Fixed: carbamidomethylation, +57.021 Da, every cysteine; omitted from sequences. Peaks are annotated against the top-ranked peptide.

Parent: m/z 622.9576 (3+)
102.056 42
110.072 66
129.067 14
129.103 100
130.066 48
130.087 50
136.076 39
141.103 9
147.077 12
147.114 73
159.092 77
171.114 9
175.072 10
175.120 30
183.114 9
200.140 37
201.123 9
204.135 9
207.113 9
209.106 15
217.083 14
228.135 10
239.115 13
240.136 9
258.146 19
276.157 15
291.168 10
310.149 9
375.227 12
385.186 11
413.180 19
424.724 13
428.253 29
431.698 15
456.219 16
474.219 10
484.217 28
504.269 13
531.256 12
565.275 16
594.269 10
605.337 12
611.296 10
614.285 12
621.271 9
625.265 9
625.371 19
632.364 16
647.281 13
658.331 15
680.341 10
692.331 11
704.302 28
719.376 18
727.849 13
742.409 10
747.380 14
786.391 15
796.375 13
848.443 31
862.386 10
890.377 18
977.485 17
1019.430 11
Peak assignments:
147.114	y_1 +K
276.157	y_2 +E
375.227	y_3 +V
504.269	y_4 +E
632.364	y_5 +K
848.443	y_7 +TD
424.724	y_7++
977.485	y_8 +E
692.331	y_11++ +YGW
727.849	y_12++ +A
796.375	y_13++ +H
531.256	y_13+++
175.072	b_2 +SS
413.180	b_4 +TH
484.217	b_5 +A
647.281	b_6 +Y
704.302	b_7 +G
890.377	b_8 +W
1019.430	b_9 +E
129.103	y_1-H2O
130.087	y_1-NH3
258.146	y_2-H2O
130.066	y_2-NH3++
147.077	a_2
385.186	a_4
456.219	a_5
862.386	a_8
209.106	int HA
217.083	int TD
239.115	int TH
474.219	int ETDK
102.056	immonium E
110.072	immonium H
136.076	immonium Y
159.092	immonium W
Top hit: SSTHAYGWETDKEVEK
Estimated probability: 0.99
Molecular formula: C81H119N21O30
Precursor mass error: +4.2 ppm
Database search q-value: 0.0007
Source protein: Cysteine desulfurase, mitochondrial (NFS1, P87185)
Protein positions: 120-135
Species: Candida albicans
Termini: one end was not made by the enzyme
Stretches of unproven order: T10-D11

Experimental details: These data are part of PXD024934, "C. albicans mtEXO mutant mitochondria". The biological source of the sample is Candida albicans. Sample details: material: isolated mitochondria; extract: FASP trypsin digest. Enzyme: trypsin. Mass spectrometer LTQ Orbitrap Elite, fragmentation HCD.